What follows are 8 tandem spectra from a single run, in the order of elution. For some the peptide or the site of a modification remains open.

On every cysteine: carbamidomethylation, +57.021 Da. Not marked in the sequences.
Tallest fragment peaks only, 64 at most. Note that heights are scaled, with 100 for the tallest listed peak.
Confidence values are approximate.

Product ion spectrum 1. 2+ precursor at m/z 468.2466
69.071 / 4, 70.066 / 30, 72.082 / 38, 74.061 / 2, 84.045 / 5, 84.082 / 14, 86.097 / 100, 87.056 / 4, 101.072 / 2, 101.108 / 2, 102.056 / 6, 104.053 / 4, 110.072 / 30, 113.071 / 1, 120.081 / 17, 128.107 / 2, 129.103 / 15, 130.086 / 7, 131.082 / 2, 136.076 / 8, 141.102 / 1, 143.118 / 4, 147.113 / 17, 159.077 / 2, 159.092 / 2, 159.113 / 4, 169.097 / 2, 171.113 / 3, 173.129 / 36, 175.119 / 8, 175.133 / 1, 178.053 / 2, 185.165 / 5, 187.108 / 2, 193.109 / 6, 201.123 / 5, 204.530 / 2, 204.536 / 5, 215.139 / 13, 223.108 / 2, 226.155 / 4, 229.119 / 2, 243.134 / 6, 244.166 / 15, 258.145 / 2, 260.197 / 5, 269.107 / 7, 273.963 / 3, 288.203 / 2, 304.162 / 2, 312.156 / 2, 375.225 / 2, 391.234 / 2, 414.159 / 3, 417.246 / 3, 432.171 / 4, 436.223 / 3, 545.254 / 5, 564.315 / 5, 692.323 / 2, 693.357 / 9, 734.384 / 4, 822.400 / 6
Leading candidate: IEEFLER
Estimated confidence: very likely
Precursor mass error: +2.8 ppm
Measured neutral mass: 934.479 Da
Peaks accounted for:
69.071 / 4 <unassigned>, 70.066 / 30 <unassigned>, 72.082 / 38 <unassigned>, 74.061 / 2 <unassigned>, 84.045 / 5 <Imm-E-18>, 84.082 / 14 <unassigned>, 86.097 / 100 <Imm-L/I>, 87.056 / 4 <unassigned>, 101.072 / 2 <unassigned>, 101.108 / 2 <unassigned>, 102.056 / 6 <Imm-E>, 104.053 / 4 <unassigned>, 110.072 / 30 <unassigned>, 113.071 / 1 <unassigned>, 120.081 / 17 <Imm-F>, 128.107 / 2 <unassigned>, 129.103 / 15 <unassigned>, 130.086 / 7 <unassigned>, 131.082 / 2 <unassigned>, 136.076 / 8 <unassigned>, 141.102 / 1 <unassigned>, 143.118 / 4 <unassigned>, 147.113 / 17 <unassigned>, 159.077 / 2 <unassigned>, 159.092 / 2 <unassigned>, 159.113 / 4 <unassigned>, 169.097 / 2 <unassigned>, 171.113 / 3 <unassigned>, 173.129 / 36 <unassigned>, 175.119 / 8 <y1>, 175.133 / 1 <unassigned>, 178.053 / 2 <unassigned>, 185.165 / 5 <unassigned>, 187.108 / 2 <unassigned>, 193.109 / 6 <unassigned>, 201.123 / 5 <unassigned>, 204.530 / 2 <unassigned>, 204.536 / 5 <unassigned>, 215.139 / 13 <a2>, 223.108 / 2 <unassigned>, 226.155 / 4 <unassigned>, 229.119 / 2 <unassigned>, 243.134 / 6 <b2>, 244.166 / 15 <unassigned>, 258.145 / 2 <unassigned>, 260.197 / 5 <unassigned>, 269.107 / 7 <unassigned>, 273.963 / 3 <unassigned>, 288.203 / 2 <unassigned>, 304.162 / 2 <y2>, 312.156 / 2 <unassigned>, 375.225 / 2 <unassigned>, 391.234 / 2 <unassigned>, 414.159 / 3 <unassigned>, 417.246 / 3 <y3>, 432.171 / 4 <unassigned>, 436.223 / 3 <unassigned>, 545.254 / 5 <unassigned>, 564.315 / 5 <y4>, 692.323 / 2 <unassigned>, 693.357 / 9 <y5>, 734.384 / 4 <unassigned>, 822.400 / 6 <y6>

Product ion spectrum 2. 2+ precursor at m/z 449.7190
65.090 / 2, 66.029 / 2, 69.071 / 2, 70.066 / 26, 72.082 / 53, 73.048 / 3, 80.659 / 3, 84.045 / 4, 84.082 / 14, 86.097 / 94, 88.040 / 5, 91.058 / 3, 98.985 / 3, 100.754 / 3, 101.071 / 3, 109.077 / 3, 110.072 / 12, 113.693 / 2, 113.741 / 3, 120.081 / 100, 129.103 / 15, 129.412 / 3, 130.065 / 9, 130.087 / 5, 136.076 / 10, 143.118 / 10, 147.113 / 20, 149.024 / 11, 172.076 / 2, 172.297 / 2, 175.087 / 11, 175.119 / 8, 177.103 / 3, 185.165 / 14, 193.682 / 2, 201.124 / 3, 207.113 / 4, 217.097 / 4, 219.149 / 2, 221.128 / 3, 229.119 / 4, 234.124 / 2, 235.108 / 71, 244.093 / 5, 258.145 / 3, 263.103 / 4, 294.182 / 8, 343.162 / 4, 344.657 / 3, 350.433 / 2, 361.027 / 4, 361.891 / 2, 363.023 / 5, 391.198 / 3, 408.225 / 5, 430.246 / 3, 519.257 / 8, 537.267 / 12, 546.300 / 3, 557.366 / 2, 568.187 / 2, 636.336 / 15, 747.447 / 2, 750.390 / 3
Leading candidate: DFVENFK
Estimated confidence: very likely
Precursor mass error: +0.2 ppm
Measured neutral mass: 897.423 Da
Peaks accounted for:
65.090 / 2 <unassigned>, 66.029 / 2 <unassigned>, 69.071 / 2 <unassigned>, 70.066 / 26 <unassigned>, 72.082 / 53 <Imm-V>, 73.048 / 3 <unassigned>, 80.659 / 3 <unassigned>, 84.045 / 4 <Imm-E-18>, 84.082 / 14 <Imm-K-17>, 86.097 / 94 <unassigned>, 88.040 / 5 <a1>, 91.058 / 3 <unassigned>, 98.985 / 3 <unassigned>, 100.754 / 3 <unassigned>, 101.071 / 3 <unassigned>, 109.077 / 3 <unassigned>, 110.072 / 12 <unassigned>, 113.693 / 2 <unassigned>, 113.741 / 3 <unassigned>, 120.081 / 100 <Imm-F>, 129.103 / 15 <y1-18>, 129.412 / 3 <unassigned>, 130.065 / 9 <unassigned>, 130.087 / 5 <y1-17>, 136.076 / 10 <unassigned>, 143.118 / 10 <unassigned>, 147.113 / 20 <y1>, 149.024 / 11 <unassigned>, 172.076 / 2 <unassigned>, 172.297 / 2 <unassigned>, 175.087 / 11 <unassigned>, 175.119 / 8 <unassigned>, 177.103 / 3 <unassigned>, 185.165 / 14 <unassigned>, 193.682 / 2 <unassigned>, 201.124 / 3 <VE-28 internal>, 207.113 / 4 <unassigned>, 217.097 / 4 <unassigned>, 219.149 / 2 <unassigned>, 221.128 / 3 <unassigned>, 229.119 / 4 <VE internal>, 234.124 / 2 <unassigned>, 235.108 / 71 <a2>, 244.093 / 5 <EN internal>, 258.145 / 3 <unassigned>, 263.103 / 4 <b2>, 294.182 / 8 <y2>, 343.162 / 4 <VEN internal>, 344.657 / 3 <unassigned>, 350.433 / 2 <unassigned>, 361.027 / 4 <unassigned>, 361.891 / 2 <unassigned>, 363.023 / 5 <unassigned>, 391.198 / 3 <y3-17>, 408.225 / 5 <y3>, 430.246 / 3 <unassigned>, 519.257 / 8 <y4-18>, 537.267 / 12 <y4>, 546.300 / 3 <unassigned>, 557.366 / 2 <unassigned>, 568.187 / 2 <unassigned>, 636.336 / 15 <y5>, 747.447 / 2 <unassigned>, 750.390 / 3 <unassigned>

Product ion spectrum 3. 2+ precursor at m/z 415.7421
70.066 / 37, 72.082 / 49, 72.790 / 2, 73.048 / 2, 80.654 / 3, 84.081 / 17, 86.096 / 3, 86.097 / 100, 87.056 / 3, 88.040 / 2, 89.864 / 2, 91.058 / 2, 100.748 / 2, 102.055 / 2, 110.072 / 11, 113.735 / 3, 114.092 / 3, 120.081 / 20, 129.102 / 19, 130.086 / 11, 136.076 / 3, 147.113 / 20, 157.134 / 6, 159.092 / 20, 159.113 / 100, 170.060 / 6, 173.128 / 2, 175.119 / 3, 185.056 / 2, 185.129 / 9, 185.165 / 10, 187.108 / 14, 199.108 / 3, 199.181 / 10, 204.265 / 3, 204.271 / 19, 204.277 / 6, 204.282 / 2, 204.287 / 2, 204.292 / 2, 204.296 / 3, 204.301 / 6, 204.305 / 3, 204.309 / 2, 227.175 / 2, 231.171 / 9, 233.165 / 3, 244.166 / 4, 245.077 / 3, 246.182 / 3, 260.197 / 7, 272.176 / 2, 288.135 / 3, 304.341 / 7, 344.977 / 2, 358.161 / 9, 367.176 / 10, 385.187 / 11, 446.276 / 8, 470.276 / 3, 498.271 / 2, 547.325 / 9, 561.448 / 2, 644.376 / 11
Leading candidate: VSPTWIK
Estimated confidence: likely
Measured neutral mass: 829.470 Da
Peaks accounted for:
70.066 / 37 <Imm-P>, 72.082 / 49 <Imm-V>, 72.790 / 2 <unassigned>, 73.048 / 2 <unassigned>, 80.654 / 3 <unassigned>, 84.081 / 17 <Imm-K-17>, 86.096 / 3 <unassigned>, 86.097 / 100 <Imm-L/I>, 87.056 / 3 <unassigned>, 88.040 / 2 <unassigned>, 89.864 / 2 <unassigned>, 91.058 / 2 <unassigned>, 100.748 / 2 <unassigned>, 102.055 / 2 <unassigned>, 110.072 / 11 <unassigned>, 113.735 / 3 <unassigned>, 114.092 / 3 <unassigned>, 120.081 / 20 <unassigned>, 129.102 / 19 <y1-18>, 130.086 / 11 <y1-17>, 136.076 / 3 <unassigned>, 147.113 / 20 <y1>, 157.134 / 6 <unassigned>, 159.092 / 20 <Imm-W>, 159.113 / 100 <a2>, 170.060 / 6 <unassigned>, 173.128 / 2 <unassigned>, 175.119 / 3 <unassigned>, 185.056 / 2 <unassigned>, 185.129 / 9 <unassigned>, 185.165 / 10 <unassigned>, 187.108 / 14 <b2>, 199.108 / 3 <PT internal>, 199.181 / 10 <unassigned>, 204.265 / 3 <unassigned>, 204.271 / 19 <unassigned>, 204.277 / 6 <unassigned>, 204.282 / 2 <unassigned>, 204.287 / 2 <unassigned>, 204.292 / 2 <unassigned>, 204.296 / 3 <unassigned>, 204.301 / 6 <unassigned>, 204.305 / 3 <unassigned>, 204.309 / 2 <unassigned>, 227.175 / 2 <unassigned>, 231.171 / 9 <unassigned>, 233.165 / 3 <unassigned>, 244.166 / 4 <unassigned>, 245.077 / 3 <unassigned>, 246.182 / 3 <unassigned>, 260.197 / 7 <y2>, 272.176 / 2 <unassigned>, 288.135 / 3 <TW internal>, 304.341 / 7 <unassigned>, 344.977 / 2 <unassigned>, 358.161 / 9 <unassigned>, 367.176 / 10 <PTW-18 internal>, 385.187 / 11 <PTW internal>, 446.276 / 8 <y3>, 470.276 / 3 <unassigned>, 498.271 / 2 <PTWI internal>, 547.325 / 9 <y4>, 561.448 / 2 <unassigned>, 644.376 / 11 <y5>

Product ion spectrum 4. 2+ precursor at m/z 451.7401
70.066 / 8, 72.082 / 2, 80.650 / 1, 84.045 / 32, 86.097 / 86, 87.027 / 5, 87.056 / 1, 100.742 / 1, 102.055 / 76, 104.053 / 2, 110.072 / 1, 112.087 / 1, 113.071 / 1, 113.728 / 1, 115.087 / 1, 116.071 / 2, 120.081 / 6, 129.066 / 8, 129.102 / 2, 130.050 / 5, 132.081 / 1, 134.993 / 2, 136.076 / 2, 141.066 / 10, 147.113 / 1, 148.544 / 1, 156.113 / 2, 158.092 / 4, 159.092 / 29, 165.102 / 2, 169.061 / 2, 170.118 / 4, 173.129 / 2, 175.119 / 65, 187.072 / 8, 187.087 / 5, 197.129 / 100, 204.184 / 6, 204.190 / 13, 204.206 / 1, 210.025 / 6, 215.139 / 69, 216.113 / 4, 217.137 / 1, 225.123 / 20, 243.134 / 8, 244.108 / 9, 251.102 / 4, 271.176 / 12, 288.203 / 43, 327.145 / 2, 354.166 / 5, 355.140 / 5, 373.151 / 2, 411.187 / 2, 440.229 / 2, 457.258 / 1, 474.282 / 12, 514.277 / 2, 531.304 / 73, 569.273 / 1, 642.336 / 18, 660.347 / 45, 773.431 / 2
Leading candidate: ELEGWIR
Estimated confidence: near certain
Precursor mass error: -0.1 ppm
Measured neutral mass: 901.466 Da
Peaks accounted for:
70.066 / 8 <unassigned>, 72.082 / 2 <unassigned>, 80.650 / 1 <unassigned>, 84.045 / 32 <Imm-E-18>, 86.097 / 86 <Imm-L/I>, 87.027 / 5 <unassigned>, 87.056 / 1 <unassigned>, 100.742 / 1 <unassigned>, 102.055 / 76 <a1>, 104.053 / 2 <unassigned>, 110.072 / 1 <unassigned>, 112.087 / 1 <Imm-R-17>, 113.071 / 1 <unassigned>, 113.728 / 1 <unassigned>, 115.087 / 1 <unassigned>, 116.071 / 2 <unassigned>, 120.081 / 6 <unassigned>, 129.066 / 8 <unassigned>, 129.102 / 2 <unassigned>, 130.050 / 5 <unassigned>, 132.081 / 1 <unassigned>, 134.993 / 2 <unassigned>, 136.076 / 2 <unassigned>, 141.066 / 10 <unassigned>, 147.113 / 1 <unassigned>, 148.544 / 1 <unassigned>, 156.113 / 2 <unassigned>, 158.092 / 4 <y1-17>, 159.092 / 29 <Imm-W>, 165.102 / 2 <unassigned>, 169.061 / 2 <EG-18 internal>, 170.118 / 4 <unassigned>, 173.129 / 2 <unassigned>, 175.119 / 65 <y1>, 187.072 / 8 <EG internal>, 187.087 / 5 <unassigned>, 197.129 / 100 <unassigned>, 204.184 / 6 <unassigned>, 204.190 / 13 <unassigned>, 204.206 / 1 <unassigned>, 210.025 / 6 <unassigned>, 215.139 / 69 <a2>, 216.113 / 4 <GW-28 internal>, 217.137 / 1 <unassigned>, 225.123 / 20 <b2-18>, 243.134 / 8 <b2>, 244.108 / 9 <GW internal>, 251.102 / 4 <unassigned>, 271.176 / 12 <y2-17>, 288.203 / 43 <y2>, 327.145 / 2 <unassigned>, 354.166 / 5 <b3-18>, 355.140 / 5 <EGW-18 internal>, 373.151 / 2 <EGW internal>, 411.187 / 2 <b4-18>, 440.229 / 2 <unassigned>, 457.258 / 1 <y3-17>, 474.282 / 12 <y3>, 514.277 / 2 <y4-17>, 531.304 / 73 <y4>, 569.273 / 1 <unassigned>, 642.336 / 18 <y5-18>, 660.347 / 45 <y5>, 773.431 / 2 <y6>

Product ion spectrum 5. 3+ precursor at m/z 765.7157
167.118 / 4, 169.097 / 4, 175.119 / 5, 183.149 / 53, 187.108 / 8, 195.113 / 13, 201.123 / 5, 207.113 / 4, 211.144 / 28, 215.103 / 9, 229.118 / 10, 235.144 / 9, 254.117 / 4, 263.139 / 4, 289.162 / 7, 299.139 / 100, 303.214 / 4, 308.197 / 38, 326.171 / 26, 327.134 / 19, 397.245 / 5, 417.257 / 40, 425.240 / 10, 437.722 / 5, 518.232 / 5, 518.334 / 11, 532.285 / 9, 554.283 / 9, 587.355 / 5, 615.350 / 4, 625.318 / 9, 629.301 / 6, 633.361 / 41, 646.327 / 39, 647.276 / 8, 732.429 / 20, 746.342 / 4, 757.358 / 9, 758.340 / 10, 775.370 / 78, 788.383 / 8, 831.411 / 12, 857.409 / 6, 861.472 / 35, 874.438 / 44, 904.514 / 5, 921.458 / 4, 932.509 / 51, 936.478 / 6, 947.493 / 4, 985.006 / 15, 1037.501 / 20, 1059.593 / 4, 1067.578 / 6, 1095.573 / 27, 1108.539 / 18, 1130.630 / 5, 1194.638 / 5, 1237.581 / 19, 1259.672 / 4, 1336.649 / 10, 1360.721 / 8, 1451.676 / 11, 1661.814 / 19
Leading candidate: unknown
Measured neutral mass: 2294.125 Da

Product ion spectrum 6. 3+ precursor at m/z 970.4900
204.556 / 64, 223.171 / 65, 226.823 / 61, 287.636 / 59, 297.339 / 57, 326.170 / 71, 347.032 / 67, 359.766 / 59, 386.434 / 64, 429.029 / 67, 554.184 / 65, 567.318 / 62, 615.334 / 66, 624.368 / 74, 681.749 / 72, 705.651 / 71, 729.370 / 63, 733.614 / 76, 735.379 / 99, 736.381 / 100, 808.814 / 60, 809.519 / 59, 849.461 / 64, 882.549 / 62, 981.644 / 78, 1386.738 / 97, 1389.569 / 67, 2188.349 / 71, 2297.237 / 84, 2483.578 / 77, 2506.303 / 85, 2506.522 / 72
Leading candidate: unknown
Measured neutral mass: 2908.448 Da

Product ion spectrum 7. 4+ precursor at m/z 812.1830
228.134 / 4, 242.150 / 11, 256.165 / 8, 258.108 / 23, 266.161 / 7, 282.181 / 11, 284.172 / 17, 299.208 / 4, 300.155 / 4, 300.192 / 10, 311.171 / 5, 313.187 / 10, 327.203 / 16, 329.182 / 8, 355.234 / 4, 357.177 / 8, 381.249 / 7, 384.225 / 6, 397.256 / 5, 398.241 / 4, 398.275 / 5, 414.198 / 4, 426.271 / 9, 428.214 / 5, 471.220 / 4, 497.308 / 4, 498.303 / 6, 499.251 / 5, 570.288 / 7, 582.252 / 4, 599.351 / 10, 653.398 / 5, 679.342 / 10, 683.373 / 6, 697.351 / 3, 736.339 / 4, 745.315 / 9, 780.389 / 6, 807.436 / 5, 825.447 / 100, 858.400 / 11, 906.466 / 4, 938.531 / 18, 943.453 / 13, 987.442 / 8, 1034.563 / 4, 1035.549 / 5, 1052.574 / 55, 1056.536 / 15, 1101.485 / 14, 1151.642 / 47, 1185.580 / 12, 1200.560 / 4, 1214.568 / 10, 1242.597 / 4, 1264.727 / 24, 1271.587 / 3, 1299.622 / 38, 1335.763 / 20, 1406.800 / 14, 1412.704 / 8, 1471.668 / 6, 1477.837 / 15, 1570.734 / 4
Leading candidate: unidentified
Measured neutral mass: 3244.703 Da

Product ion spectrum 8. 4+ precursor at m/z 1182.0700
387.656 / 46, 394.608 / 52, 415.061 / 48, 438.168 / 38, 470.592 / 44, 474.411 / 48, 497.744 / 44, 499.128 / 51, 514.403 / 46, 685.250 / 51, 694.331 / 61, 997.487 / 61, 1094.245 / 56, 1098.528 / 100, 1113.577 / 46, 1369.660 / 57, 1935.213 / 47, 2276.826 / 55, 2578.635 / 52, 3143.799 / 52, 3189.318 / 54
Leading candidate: not identified
Measured neutral mass: 4724.251 Da

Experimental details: enzyme=trypsin. What were the spectra measured on? Q Exactive.